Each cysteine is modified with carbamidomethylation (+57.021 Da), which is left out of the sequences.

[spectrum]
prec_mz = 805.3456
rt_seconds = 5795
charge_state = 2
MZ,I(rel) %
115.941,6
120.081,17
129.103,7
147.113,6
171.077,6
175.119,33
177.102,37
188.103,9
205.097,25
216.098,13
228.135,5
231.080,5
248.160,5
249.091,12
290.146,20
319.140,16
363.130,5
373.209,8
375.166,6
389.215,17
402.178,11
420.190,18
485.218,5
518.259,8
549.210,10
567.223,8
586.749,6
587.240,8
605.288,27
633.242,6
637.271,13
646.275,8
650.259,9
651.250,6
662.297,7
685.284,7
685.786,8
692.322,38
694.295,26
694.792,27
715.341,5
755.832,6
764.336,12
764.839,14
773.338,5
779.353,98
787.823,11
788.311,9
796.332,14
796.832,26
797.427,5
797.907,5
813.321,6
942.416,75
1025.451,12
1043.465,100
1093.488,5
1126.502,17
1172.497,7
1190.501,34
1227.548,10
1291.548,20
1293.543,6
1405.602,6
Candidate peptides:
1. GFNTM(ox)TYSSSEVDR - 0.99
Modifications: oxidation on M5 | Elemental formula: C66H100N18O27S | Calculated mass: 1608.6726 Da | Explained intensity: 84% | Bond coverage: 12 of 13 | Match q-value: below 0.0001 | Measured neutral mass: 1608.677 Da
What each peak is: 120.081 imm. F, 175.119 y1, 177.102 a2, 188.103 internal-NT-28, 205.097 b2, 216.098 internal-NT, 231.080 internal-TM(ox)-18, 249.091 internal-TM(ox), 290.146 y2, 319.140 b3, 363.130 internal-NTM(ox), 389.215 y3, 402.178 b4-18, 420.190 b4, 518.259 y4, 549.210 b5-18, 567.223 b5, 586.749 y10-18^2, 587.240 y10-17^2, 605.288 y5, 637.271 y11-18^2, 646.275 y11^2, 650.259 b6-18, 651.250 b6-17, 692.322 y6, 694.295 y12-18^2, 694.792 y12-17^2, 779.353 y7, 796.332 precursor-18^2, 796.832 precursor-17^2, 813.321 b7-18, 942.416 y8, 1025.451 y9-18, 1043.465 y9, 1126.502 y10-64, 1172.497 y10-18, 1190.501 y10, 1227.548 y11-64, 1291.548 y11, 1405.602 y12

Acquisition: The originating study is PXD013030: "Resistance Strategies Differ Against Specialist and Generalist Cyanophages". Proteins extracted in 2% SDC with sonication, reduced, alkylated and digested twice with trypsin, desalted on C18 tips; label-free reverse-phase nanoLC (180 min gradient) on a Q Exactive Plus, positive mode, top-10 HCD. Experimental condition: organism: Synechococcus; treatment: cyanophage infection. Digested with trypsin. Acquired with HCD fragmentation.